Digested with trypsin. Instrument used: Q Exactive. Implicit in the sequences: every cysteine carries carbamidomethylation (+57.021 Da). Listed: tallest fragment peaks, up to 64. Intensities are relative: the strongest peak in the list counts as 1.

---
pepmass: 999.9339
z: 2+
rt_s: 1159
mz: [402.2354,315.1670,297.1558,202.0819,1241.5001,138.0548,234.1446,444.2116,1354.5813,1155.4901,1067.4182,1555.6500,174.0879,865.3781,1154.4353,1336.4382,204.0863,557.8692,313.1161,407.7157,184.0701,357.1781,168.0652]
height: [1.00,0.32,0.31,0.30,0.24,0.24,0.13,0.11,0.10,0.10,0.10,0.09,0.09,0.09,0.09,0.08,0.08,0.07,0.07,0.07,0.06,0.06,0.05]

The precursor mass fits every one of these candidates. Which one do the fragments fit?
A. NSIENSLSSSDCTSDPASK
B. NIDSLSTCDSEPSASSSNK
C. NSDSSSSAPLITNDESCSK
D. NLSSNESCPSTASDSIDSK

The peptide is NSIENSLSSSDCTSDPASK (A). The b and y ions that match come to 10 for A, 0 for B, 2 for C and 3 for D.

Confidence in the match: near certain, 99%
Ions assigned: 234.1446 (y2), 402.2354 (y4), 865.3781 (y8), 1067.4182 (y10), 1241.5001 (y12), 1354.5813 (y13), 1555.6500 (y15), 202.0819 (b2), 315.1670 (b3), 444.2116 (b4), 184.0701 (b2-H2O), 297.1558 (b3-H2O), 174.0879 (a2), 357.1781 (internal IEN)